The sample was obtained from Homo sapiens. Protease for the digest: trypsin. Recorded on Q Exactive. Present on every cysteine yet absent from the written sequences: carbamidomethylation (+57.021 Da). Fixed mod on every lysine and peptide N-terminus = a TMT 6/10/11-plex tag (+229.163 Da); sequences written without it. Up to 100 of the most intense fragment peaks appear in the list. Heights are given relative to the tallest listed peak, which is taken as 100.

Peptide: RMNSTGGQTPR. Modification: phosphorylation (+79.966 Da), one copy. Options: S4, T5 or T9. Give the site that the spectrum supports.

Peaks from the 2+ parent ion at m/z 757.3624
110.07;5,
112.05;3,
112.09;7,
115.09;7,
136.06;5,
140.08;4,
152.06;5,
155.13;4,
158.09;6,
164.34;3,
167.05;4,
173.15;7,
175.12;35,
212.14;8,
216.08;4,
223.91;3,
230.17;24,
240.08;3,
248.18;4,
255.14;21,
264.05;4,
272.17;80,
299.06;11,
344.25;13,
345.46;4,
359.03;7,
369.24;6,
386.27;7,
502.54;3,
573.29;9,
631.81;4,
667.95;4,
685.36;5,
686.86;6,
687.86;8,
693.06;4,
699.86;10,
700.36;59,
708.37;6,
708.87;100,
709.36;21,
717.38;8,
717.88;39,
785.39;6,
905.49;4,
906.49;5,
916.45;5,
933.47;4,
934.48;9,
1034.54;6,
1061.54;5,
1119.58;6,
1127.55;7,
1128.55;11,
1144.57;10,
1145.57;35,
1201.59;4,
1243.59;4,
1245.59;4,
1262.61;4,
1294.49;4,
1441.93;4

Compatible with b7 at 933.47 and b8 at 1061.54: T9. Not compatible: T5. The assignment to T9 agrees with b7 at 933.47 and b8 at 1061.54, while the assignment to S4 does not. The modified residue is T9: RMNSTGGQT(ph)PR.

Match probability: 0.99
Labelled peaks: 175.12 y1; 272.17 y2; 386.27 b1; 933.47 b7; 1061.54 b8; 158.09 y1-17; 255.14 y2-17; 785.39 y8-98; 916.45 b7-17; 1144.57 b9-98; 905.49 a7; 708.37 precursor-98^2; 112.09 Imm-R-17; 230.17 intact tag; 906.49 a7 M+1